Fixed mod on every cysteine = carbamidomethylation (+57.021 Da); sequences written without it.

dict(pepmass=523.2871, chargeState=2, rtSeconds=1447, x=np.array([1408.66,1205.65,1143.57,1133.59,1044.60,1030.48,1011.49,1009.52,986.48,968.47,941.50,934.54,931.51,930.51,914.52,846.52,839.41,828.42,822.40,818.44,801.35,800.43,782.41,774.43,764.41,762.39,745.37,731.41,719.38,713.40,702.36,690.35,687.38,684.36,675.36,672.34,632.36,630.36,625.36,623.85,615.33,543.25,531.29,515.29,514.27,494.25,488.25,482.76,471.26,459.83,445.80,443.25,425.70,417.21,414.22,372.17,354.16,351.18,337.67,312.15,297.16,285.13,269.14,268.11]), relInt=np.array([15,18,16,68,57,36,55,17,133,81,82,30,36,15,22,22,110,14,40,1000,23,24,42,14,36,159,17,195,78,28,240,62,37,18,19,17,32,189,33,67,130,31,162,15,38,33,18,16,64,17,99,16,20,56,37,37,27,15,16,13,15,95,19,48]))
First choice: NISTVINER, probability 0.99
Chemical formula: C43H76N14O16
Calculated mass: 1044.5564 Da
Mass error: +3.1 ppm
Matched intensity: 38%
Cleavages seen: 4 of 8
Peak annotations:
531.29	y4+
630.36	y5+
731.41	y6+
818.44	y7+
713.40	y6-H2O+
800.43	y7-H2O+
297.16	b3-H2O+

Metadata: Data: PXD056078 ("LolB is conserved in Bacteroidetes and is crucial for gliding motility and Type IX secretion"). The sample derives from Flavobacterium johnsoniae. Protease used: trypsin. Spectrometer: timsTOF Pro.